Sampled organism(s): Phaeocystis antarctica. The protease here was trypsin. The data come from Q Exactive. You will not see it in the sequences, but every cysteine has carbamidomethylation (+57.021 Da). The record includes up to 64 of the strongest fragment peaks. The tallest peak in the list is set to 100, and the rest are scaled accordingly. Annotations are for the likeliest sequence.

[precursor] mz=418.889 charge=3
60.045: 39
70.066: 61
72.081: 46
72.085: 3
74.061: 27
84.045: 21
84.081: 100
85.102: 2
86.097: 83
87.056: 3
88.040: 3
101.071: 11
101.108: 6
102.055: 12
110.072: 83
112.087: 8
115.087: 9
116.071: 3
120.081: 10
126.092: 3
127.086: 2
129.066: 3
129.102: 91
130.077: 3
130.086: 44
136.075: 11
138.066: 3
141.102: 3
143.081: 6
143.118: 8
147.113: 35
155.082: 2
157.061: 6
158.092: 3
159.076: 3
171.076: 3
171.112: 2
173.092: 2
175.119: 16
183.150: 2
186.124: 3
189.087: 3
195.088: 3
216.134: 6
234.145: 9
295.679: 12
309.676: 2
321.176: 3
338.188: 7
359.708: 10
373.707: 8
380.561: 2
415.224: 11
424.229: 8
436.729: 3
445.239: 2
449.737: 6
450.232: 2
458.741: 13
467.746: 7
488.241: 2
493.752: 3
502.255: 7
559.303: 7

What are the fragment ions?
60.045 = immonium S, 70.066 = immonium P, 74.061 = y1++, 84.081 = immonium K-NH3, 86.097 = immonium L/I, 101.071 = int. GA-CO, 101.108 = immonium K, 110.072 = immonium H, 112.087 = immonium R-NH3, 127.086 = int. PG-CO, 129.066 = int. GA, 129.102 = y1-H2O, 130.086 = y1-NH3, 143.118 = int. GI-CO, 147.113 = y1, 155.082 = int. PG, 171.076 = int. TS-H2O, 171.112 = int. GI, 173.092 = int. AT, 189.087 = int. TS, 195.088 = b2, 216.134 = y2-H2O, 234.145 = y2, 309.676 = b6++, 321.176 = y3, 338.188 = b7++, 373.707 = b8++, 415.224 = b9-H2O++, 424.229 = b9++, 458.741 = b10-H2O++, 467.746 = b10++, 488.241 = b5-NH3, 502.255 = b11-H2O++, 559.303 = y12++

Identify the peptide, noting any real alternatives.
HGRPGIGATSSSK
Estimated confidence: 99%